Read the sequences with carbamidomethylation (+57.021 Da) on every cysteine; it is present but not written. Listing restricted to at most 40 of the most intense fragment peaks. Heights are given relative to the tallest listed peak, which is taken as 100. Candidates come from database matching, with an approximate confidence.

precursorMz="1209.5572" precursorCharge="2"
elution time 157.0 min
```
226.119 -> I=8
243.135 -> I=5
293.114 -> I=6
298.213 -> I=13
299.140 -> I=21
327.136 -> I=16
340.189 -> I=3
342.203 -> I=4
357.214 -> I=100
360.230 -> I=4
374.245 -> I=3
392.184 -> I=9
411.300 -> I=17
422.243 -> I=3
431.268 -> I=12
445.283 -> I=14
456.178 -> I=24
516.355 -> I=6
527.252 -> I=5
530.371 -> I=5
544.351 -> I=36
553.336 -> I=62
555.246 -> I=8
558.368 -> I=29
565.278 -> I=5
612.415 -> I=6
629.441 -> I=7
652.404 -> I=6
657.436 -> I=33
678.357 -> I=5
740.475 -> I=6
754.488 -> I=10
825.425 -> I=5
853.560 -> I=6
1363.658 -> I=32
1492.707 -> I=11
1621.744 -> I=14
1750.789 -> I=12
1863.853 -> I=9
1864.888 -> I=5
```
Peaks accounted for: 299.140 a2, 327.136 b2, 342.203 internal EVL, 392.184 internal YEV, 456.178 b3, 527.252 a4, 555.246 b4, 565.278 y4, 678.357 y5, 825.425 y6, 1363.658 y10, 1492.707 y11, 1621.744 y12, 1750.789 y13, 1863.853 y14
Best hit: YYEVLEEEPYFMFLNEFR [very high, 99%]
Mods: none; Calculated mass: 2417.0926 Da; Error: +3.0 ppm; Matched intensity: 31%; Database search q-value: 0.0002; From protein: Coronin (NEMVEDRAFT_v1g206544, A7S473); Residues: 300-317; Species: Nematostella vectensis; Residues the ladder does not order: P9-M12, N15-R18

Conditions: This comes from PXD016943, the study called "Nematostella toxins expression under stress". Species sampled: Nematostella vectensis. Recorded for this sample: material: whole polyps (3 females pooled); strain: North Carolina population; treatment: control (20 °C, normal conditions). Proteins were cut into peptides with trypsin. Setup: Q Exactive, HCD.